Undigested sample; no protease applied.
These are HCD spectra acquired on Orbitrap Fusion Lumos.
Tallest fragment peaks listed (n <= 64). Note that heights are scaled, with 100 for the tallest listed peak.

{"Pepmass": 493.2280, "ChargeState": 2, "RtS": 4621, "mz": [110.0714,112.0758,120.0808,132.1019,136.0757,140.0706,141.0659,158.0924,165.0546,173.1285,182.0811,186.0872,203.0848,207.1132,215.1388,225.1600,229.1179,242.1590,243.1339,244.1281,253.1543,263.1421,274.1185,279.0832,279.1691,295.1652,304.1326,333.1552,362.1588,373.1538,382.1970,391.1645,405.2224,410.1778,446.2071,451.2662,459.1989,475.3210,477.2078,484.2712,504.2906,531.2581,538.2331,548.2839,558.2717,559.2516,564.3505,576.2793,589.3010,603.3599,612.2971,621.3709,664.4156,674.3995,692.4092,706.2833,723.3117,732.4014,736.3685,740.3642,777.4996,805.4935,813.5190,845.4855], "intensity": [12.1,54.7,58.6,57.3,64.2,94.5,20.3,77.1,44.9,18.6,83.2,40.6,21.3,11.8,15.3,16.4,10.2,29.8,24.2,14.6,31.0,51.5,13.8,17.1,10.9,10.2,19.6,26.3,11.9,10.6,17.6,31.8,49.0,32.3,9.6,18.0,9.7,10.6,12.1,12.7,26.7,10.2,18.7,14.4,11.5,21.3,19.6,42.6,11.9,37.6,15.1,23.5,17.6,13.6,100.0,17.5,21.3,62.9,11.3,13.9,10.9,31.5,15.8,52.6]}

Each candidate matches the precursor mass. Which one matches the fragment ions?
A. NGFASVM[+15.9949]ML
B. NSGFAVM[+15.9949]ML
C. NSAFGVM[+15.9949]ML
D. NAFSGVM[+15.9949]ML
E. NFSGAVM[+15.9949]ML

Answer: D

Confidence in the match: 99%
Peaks accounted for: imm(F) = 120.0808, y_1 = 132.1019, a_2 = 158.0924, b_2 = 186.0872, int. SGV = 244.1281, y_2 = 263.1421, int. GVM[+15.9949] = 304.1326, b_3 = 333.1552, int. SGVM[+15.9949] = 391.1645, y_3 = 410.1778, b_5-H2O = 459.1989, b_5 = 477.2078, a_6 = 548.2839, b_6-H2O = 558.2717, b_6-NH3 = 559.2516, b_6 = 576.2793, y_6-CH4SO = 589.3010, b_7-NH3 = 706.2833, b_7 = 723.3117, y_7-CH4SO = 736.3685